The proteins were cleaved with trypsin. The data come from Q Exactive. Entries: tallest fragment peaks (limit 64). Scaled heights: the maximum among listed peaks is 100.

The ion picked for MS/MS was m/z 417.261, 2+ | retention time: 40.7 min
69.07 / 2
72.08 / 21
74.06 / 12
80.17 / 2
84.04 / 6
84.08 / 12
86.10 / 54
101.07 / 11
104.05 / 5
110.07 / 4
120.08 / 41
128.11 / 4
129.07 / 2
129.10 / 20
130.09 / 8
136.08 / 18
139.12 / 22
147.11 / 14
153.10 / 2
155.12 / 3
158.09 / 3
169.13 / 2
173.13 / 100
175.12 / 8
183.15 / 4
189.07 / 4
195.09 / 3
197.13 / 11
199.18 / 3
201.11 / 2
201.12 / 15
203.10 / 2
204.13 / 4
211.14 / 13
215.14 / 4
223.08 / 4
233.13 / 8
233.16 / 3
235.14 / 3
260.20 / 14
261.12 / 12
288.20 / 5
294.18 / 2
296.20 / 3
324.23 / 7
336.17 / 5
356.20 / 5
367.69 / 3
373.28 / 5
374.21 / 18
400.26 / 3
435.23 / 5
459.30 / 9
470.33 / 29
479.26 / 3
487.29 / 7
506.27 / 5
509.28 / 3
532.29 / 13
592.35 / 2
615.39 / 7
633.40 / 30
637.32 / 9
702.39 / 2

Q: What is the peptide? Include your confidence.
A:
1. TVYPLIK (99%)

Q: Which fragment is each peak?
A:
| m/z | ion |
|---|---|
| 72.08 | immonium V |
| 74.06 | a1 |
| 84.08 | immonium K-NH3 |
| 86.10 | immonium L/I |
| 129.10 | y1-H2O |
| 130.09 | y1-NH3 |
| 136.08 | immonium Y |
| 147.11 | y1 |
| 173.13 | a2 |
| 183.15 | PL-CO internal |
| 201.12 | b2 |
| 211.14 | PL internal |
| 233.13 | YP-CO internal |
| 260.20 | y2 |
| 261.12 | YP internal |
| 324.23 | PLI internal |
| 373.28 | y3 |
| 374.21 | YPL internal |
| 470.33 | y4 |
| 487.29 | YPLI internal |
| 633.40 | y5 |

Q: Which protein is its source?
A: Uncharacterized protein (FUT82_10870, A0AAE6IUM6, Treponema phagedenis), residues 80 to 86; the same sequence is also encoded elsewhere (other genes: 1).

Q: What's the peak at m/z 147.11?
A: The peak at m/z 147.11 comes from y1, that is, the last residue (K), charge 1+.

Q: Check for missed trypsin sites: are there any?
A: Missed cleavages: none.

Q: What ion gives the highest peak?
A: At m/z 173.13 the ion is a2, which denotes the first 2 residues (TV), charge 1+, minus CO.